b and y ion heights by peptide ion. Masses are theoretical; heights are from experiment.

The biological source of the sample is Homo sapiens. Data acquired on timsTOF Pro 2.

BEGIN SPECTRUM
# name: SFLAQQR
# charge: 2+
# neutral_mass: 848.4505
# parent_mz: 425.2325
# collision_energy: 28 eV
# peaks
(348.192,39) <b3>
(431.236,43) <y3>
(502.273,100) <y4>
(615.357,98) <y5>
(762.426,35) <y6>
END SPECTRUM

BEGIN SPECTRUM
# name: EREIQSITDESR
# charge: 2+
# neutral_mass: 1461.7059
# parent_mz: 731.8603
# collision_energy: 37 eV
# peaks
(391.194,59) <y3>
(656.336,33) <b5>
(856.452,38) <b7>
(935.443,51) <y8>
(1048.527,100) <y9>
(1072.527,40) <b9>
(1201.570,28) <b10>
END SPECTRUM

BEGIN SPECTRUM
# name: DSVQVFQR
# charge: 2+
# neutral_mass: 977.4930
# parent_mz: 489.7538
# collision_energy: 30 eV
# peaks
(203.066,100) <b2>
(430.193,37) <b4>
(450.246,34) <y3>
(549.314,23) <y4>
(677.373,53) <y5>
(776.441,41) <y6>
(863.473,32) <y7>
END SPECTRUM

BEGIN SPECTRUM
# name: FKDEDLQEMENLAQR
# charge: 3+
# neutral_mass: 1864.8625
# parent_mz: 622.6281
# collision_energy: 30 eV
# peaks
(276.171,41) <b2>
(374.215,100) <y3>
(438.709,72) <b7^2+>
(487.299,74) <y4>
(503.230,52) <b8^2+>
(520.240,29) <b4>
(601.342,67) <y5>
(616.309,83) <y10^2+>
(635.267,47) <b5>
(690.293,44) <b11^2+>
(730.384,88) <y6>
(748.351,47) <b6>
(846.383,47) <b14^2+>
(861.425,63) <y7>
(876.410,48) <b7>
(990.467,42) <y8>
(1005.452,34) <b8>
(1118.526,48) <y9>
(1136.493,23) <b9>
(1265.535,30) <b10>
END SPECTRUM